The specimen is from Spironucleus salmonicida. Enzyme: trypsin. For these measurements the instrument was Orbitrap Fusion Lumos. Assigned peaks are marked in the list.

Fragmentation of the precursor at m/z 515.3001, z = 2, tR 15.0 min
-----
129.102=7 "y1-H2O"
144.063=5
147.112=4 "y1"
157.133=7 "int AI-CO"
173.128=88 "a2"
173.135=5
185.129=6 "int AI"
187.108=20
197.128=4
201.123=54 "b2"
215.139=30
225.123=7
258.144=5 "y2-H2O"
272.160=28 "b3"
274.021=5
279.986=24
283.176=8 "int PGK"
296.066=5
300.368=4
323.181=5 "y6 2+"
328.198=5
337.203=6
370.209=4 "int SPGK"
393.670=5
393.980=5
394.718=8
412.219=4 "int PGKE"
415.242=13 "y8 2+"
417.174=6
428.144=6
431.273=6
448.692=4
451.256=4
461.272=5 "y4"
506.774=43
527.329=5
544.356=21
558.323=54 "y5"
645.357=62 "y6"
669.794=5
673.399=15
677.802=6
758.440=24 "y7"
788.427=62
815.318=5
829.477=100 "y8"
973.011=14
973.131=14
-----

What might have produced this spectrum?
1. TVAISPGKEK 0.99